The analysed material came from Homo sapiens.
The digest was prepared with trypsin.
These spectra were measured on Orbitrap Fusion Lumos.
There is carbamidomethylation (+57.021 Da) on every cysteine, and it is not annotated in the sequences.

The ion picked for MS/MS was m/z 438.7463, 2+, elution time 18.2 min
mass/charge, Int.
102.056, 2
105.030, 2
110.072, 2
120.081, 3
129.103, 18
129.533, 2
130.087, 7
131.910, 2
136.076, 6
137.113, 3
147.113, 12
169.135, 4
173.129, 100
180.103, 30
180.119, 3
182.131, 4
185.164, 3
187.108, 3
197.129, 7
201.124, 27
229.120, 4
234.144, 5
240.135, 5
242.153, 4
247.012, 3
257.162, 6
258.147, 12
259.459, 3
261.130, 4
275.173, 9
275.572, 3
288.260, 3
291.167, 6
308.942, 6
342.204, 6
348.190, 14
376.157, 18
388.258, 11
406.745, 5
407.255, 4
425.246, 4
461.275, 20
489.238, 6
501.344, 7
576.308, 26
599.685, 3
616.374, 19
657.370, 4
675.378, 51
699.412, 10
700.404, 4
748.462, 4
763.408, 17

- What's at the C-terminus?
  Residue: lysine (K).

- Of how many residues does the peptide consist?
  Length: 7 residues.

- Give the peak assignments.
  y1+ +K at 147.113, y2+ +Q at 275.173, y3+ +L at 388.258, y4+ +L at 501.344, y5+ +D at 616.374, y6+ +M[Oxidation] at 763.408, b2+ +LM[Oxidation] at 261.130, b3+ +D at 376.157, b4+ +L at 489.238, y1-H2O+ at 129.103, y1-NH3+ at 130.087, y2-H2O+ at 257.162, y2-NH3+ at 258.147, y6-CH4SO+ at 699.412, b2-CH4SO+ at 197.129, b4-CH4SO+ at 425.246, int(DLL) at 342.204

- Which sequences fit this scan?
  LM[Oxidation]DLLQK (0.99)

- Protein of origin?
  Probable ATP-dependent RNA helicase DDX41 (DDX41, Q9UJV9), residues 324 to 330.

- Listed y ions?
  y1, y2, y3, y4, y5 and y6.

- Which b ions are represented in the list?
  b2, b3 and b4.